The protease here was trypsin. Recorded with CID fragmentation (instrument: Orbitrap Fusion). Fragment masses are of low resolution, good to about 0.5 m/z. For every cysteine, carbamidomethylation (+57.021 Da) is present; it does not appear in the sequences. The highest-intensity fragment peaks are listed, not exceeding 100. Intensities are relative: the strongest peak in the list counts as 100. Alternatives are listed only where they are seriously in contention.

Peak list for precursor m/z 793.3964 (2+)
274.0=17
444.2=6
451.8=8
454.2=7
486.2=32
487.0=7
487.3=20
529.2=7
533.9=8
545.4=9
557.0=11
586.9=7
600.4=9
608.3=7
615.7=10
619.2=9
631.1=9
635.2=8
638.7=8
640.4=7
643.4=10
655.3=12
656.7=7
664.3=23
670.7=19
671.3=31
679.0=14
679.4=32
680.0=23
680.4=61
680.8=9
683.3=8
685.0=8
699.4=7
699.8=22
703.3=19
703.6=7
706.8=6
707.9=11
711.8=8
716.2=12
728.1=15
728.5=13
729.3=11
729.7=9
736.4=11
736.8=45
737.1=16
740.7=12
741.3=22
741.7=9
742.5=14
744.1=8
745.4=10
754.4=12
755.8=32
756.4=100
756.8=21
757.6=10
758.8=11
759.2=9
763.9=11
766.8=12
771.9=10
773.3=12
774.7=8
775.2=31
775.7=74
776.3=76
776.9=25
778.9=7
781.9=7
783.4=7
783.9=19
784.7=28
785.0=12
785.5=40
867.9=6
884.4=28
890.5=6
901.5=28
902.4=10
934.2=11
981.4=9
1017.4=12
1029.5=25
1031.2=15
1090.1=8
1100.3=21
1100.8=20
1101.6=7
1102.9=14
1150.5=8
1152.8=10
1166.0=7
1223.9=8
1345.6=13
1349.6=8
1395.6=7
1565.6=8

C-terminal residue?
G, that is, glycine.

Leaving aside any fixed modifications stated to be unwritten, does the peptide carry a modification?
No reportable modification.

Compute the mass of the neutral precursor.
Evaluating 2 × (m/z − 1.00728) gives 1584.778 Da.

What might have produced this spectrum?
IKEDAPRQDESAGLG [0.99]

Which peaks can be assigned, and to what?
  776.3 y8
  1029.5 y10
  608.3 y12^2
  736.8 y14^2
  486.2 b4
  671.3 b12^2
  699.4 b13^2
  756.4 b14^2
  529.2 a5
  487.0 b4 M+1